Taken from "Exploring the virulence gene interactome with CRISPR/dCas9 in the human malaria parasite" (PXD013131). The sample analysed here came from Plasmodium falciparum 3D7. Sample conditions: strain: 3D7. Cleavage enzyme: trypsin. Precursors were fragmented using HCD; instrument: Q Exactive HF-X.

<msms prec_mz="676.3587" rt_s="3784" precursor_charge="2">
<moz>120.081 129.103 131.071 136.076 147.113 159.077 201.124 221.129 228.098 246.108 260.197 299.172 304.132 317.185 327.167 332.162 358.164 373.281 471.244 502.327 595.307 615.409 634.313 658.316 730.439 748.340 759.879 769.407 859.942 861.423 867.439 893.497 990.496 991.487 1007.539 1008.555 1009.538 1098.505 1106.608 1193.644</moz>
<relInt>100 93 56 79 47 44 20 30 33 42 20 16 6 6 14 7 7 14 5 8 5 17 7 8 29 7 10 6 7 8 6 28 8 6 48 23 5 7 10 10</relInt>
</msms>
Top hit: TGSVNYDLEILK 0.99
Mods: none
Elemental formula: C60H98N14O21
Mass error: -0.2 ppm
Intensity explained: 61%
Bonds covered: 10 of 11
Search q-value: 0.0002
Species: Plasmodium falciparum
Stretches of unproven order: T1-G2
Assigned peaks:
y1+ +K: 147.11
y2+ +L: 260.20
y3+ +I: 373.28
y4+ +E: 502.33
y5+ +L: 615.41
y6+ +D: 730.44
y7+ +Y: 893.50
y8+ +N: 1007.54
y9+ +V: 1106.61
y10+ +S: 1193.64
b2+ +TG: 159.08
b3+ +S: 246.11
y1-H2O+: 129.10
b3-H2O+: 228.10
b4-H2O+: 327.17
internal-DLE: 358.16
internal-DLEI: 471.24
immonium Y: 136.08